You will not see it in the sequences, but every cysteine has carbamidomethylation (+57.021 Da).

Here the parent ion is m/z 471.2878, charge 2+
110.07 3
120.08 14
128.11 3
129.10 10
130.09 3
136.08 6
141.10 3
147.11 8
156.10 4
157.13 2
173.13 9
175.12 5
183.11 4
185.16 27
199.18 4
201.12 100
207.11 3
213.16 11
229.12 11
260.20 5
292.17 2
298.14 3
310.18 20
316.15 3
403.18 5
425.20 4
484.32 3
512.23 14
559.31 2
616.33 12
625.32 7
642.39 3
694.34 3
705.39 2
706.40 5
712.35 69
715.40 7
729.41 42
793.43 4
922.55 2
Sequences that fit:
1. VIIGSPDLK [secure]
Chemical formula: C43H76N10O13 | Monoisotopic mass: 940.5593 Da | Mass error: +1.8 ppm | Measured neutral mass: 940.561 Da | Residues whose order the peaks leave open: V1-I2, S5-D7
Peak annotations:
147.11 → y1
260.20 → y2
559.31 → y5
616.33 → y6
729.41 → y7
213.16 → b2
129.10 → y1-H2O
130.09 → y1-NH3
185.16 → a2

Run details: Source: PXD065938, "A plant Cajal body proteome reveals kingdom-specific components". Taxon: Nicotiana benthamiana. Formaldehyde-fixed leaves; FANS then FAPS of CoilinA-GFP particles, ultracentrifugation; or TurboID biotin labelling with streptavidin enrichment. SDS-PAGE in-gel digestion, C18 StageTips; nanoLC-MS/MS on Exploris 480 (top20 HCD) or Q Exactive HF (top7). Recorded for this sample: material: leaf nuclear fractions and isolated Cajal bodies; extract: fluorescence-activated sorted nuclei and particles, crosslink reversed; method: label-free, Orbitrap Exploris 480, top20 HCD; pooled peak list. Proteins were digested with trypsin. Fragment peaks have been charge-reduced to 1+ wherever their charge could be determined.